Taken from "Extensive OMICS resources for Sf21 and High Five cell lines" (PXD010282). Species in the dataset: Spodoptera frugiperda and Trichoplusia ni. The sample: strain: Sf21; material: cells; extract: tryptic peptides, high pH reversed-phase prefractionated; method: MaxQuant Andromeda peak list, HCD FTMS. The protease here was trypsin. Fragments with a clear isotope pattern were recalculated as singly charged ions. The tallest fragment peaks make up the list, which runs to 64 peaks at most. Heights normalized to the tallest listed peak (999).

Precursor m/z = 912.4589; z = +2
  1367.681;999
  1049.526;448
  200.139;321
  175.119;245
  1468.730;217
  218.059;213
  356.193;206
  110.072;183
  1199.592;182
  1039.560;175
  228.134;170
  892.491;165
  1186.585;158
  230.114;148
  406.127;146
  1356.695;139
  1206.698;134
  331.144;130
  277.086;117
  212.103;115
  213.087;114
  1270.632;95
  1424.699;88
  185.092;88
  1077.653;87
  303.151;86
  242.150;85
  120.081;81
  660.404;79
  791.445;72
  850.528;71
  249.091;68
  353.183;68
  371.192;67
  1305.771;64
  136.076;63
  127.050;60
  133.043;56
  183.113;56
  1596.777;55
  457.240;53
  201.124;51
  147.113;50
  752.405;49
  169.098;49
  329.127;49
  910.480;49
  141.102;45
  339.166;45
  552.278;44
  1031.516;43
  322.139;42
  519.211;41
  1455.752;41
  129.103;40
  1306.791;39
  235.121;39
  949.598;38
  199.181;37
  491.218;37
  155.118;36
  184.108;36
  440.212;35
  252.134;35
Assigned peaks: Imm-F (120.081), Imm-C(cam) (133.043), internal PA-CO (141.102), internal PA (169.098), y1 (175.119), a2 (200.139), internal QT-H2O (212.103), b2 (228.134), internal QT (230.114), internal LQ (242.150), internal PAC[Carbamidomethyl] (329.127), b3-NH3 (339.166), b3 (356.193), b4-NH3 (440.212), b4 (457.240), y6 (660.404), y7 (791.445), y8 (892.491), y9 (1039.560), y10 (1199.592), y11 (1270.632), y12 (1367.681), y13 (1468.730), y14 (1596.777)
Ranked matches:
1. NLQTPAC[Carbamidomethyl]FTMSTALLR (0.99)
PTMs: carbamidomethylation on C7
Chemical formula: C78H130N22O24S2
Monoisotopic mass: 1822.9070 Da
Precursor error: -2.0 ppm
Bonds covered: 10 of 15